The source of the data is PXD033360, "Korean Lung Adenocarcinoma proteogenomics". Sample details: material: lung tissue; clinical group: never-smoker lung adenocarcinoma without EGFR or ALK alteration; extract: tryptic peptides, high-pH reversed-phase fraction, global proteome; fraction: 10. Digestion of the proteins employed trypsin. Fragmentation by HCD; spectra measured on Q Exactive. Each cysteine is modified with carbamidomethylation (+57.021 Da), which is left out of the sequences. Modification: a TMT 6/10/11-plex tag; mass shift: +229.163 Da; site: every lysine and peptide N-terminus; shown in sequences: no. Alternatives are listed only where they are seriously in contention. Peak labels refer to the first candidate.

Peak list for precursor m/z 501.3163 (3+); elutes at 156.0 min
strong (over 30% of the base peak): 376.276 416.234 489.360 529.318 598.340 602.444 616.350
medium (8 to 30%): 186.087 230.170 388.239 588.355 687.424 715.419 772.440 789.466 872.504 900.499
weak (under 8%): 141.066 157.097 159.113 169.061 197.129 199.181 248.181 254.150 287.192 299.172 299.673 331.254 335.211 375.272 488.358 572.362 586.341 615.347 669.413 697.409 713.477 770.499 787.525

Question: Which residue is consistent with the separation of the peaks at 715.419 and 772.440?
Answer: The interval measures 57.021 and matches glycine (G), residue mass 57.021.

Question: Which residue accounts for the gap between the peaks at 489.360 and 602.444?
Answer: Peak-to-peak difference 113.084; matches leucine or isoleucine (L/I), residue mass 113.084.

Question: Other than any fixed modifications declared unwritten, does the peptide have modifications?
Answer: The answer is no.

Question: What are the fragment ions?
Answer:
y1	376.276
y2	489.360
y3	602.444
y5	787.525
b1	287.192
b2	416.234
b3	529.318
b4	616.350
b5	715.419
b6	772.440
b7	900.499
y4-NH3	713.477
y5-NH3	770.499
b4-H2O	598.340
b5-H2O	697.409
a2	388.239
a4	588.355
a5	687.424
a7	872.504
internal-VG	157.097
internal-GQ	186.087
internal-GQL	299.172
whole tag	230.170

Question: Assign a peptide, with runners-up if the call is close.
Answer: GELSVGQLLK (99%)

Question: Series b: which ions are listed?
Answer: b1, b2, b3, b4, b5, b6 and b7.

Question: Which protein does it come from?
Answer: Acyl-coenzyme A thioesterase 11 (ACOT11, Q8WXI4), residues 62 to 71.

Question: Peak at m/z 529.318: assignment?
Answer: For m/z 529.318, the assignment is b3: the first 3 residues (GEL), charge 1+.

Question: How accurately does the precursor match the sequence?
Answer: The calculated m/z equals 501.3167; accordingly, the error equals -0.7 ppm.